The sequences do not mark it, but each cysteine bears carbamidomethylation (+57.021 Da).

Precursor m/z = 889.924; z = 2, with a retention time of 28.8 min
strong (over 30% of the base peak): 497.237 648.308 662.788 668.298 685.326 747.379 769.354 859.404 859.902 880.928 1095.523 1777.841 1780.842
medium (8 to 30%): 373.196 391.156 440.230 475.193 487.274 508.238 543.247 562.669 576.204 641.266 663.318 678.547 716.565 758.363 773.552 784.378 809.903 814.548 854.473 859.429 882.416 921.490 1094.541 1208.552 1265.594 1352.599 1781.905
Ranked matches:
#1 AAVNASGNPSYVDGFGPR	90%
Modified residues: none
Chemical formula: C77H115N23O26
Theoretical neutral mass: 1777.8384 Da
Intensity explained: 34%
Cleavages seen: 7 of 17
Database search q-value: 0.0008
From protein: Acetylornithine aminotransferase 2 (argD2, Q9A652)
Residues: 144-161
Organism: Caulobacter vibrioides
Neutral mass: 1777.833 Da
Peak annotations: 685.326: b8 | 880.928: precursor-H2O²⁺ | 648.308: y6 | 668.298: b8-NH3 | 497.237: b6-NH3 | 747.379: y7 | 769.354: y15²⁺ | 1265.594: y12 | 1208.552: y11 | 1094.541: y10 | 1352.599: y13

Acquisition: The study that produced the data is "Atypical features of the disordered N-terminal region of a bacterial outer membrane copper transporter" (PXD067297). The analysed material came from Caulobacter vibrioides NA1000. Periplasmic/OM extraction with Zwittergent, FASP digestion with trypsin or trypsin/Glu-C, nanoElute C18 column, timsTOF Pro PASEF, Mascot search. Sample conditions: strain: NA1000; medium: PYE. Digestion was done with trypsin. The data come from timsTOF Pro.